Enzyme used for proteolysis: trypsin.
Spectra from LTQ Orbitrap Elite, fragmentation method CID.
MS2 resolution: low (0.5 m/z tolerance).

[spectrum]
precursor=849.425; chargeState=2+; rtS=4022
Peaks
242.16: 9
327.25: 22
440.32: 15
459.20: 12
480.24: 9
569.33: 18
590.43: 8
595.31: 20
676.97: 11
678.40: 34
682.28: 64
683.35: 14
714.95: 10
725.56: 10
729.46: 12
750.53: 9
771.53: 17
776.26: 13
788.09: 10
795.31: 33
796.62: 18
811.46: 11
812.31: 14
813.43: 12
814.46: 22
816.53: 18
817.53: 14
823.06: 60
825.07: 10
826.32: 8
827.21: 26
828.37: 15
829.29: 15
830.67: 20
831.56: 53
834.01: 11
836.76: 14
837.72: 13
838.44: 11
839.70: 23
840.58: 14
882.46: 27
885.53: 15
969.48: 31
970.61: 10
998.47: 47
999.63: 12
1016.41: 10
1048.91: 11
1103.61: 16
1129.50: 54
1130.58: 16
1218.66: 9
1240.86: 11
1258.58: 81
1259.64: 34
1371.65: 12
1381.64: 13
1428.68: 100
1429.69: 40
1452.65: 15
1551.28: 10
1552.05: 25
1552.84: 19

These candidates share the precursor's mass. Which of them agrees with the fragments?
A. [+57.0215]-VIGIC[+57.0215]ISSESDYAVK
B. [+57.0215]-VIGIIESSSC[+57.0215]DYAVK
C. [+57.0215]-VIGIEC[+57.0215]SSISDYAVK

C, sequence [+57.0215]-VIGIEC[+57.0215]SSISDYAVK. Match counts for b and y ions: 17 for A, 16 for B and 23 for C.

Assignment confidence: 90%
Peak annotations: 242.16 -> a(2), 327.25 -> b(3), 440.32 -> b(4), 480.24 -> y(4), 569.33 -> b(5), 595.31 -> y(5), 682.28 -> y(6), 683.35 -> y(6) 13C, 714.95 -> y(13)++, 729.46 -> b(6), 771.53 -> y(14)++, 795.31 -> y(7), 816.53 -> b(7), 882.46 -> y(8), 969.48 -> y(9), 970.61 -> y(9) 13C, 998.47 -> b(9)-H2O, 999.63 -> b(9)-H2O 13C, 1016.41 -> b(9), 1103.61 -> b(10), 1129.50 -> y(10), 1130.58 -> y(10) 13C, 1218.66 -> b(11), 1258.58 -> y(11), 1259.64 -> y(11) 13C, 1371.65 -> y(12), 1381.64 -> b(12), 1428.68 -> y(13), 1429.69 -> y(13) 13C, 1452.65 -> b(13)